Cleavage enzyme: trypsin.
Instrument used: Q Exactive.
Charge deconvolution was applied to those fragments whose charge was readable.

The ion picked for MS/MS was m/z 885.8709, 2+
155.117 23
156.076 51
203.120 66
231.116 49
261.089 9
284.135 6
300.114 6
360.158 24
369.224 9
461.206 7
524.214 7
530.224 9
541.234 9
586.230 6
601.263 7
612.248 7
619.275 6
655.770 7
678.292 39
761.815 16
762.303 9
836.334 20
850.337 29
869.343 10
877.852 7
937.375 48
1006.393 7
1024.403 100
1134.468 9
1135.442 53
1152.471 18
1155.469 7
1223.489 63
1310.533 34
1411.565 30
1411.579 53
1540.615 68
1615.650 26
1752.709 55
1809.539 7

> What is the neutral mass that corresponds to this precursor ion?
Take the m/z, subtract 1.00728, multiply what remains by 2, and you get 1769.727 Da.

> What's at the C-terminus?
H (histidine).

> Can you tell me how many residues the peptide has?
It has 16 residues.

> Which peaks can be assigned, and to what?
156.076 -> y1, 284.135 -> y2, 541.234 -> y4, 678.292 -> y5, 850.337 -> y7, 937.375 -> y8, 1024.403 -> y9, 1152.471 -> y10, 1223.489 -> y11, 612.248 -> y11++, 1310.533 -> y12, 655.770 -> y12++, 1411.579 -> y13, 1540.615 -> y14, 836.334 -> y15++, 231.116 -> b2, 360.158 -> b3, 461.206 -> b4, 619.275 -> b6, 1615.650 -> b15, 524.214 -> y4-NH3, 1006.393 -> y9-H2O, 1135.442 -> y10-NH3, 761.815 -> y14-H2O++, 762.303 -> y14-NH3++, 530.224 -> b5-H2O, 601.263 -> b6-H2O, 203.120 -> a2, 261.089 -> int ME

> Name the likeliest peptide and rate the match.
VMETSAQSSGDHQEQH
Confidence in the match: 99%

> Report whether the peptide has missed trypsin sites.
No.

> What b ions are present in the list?
b2, b3, b4, b6 and b15.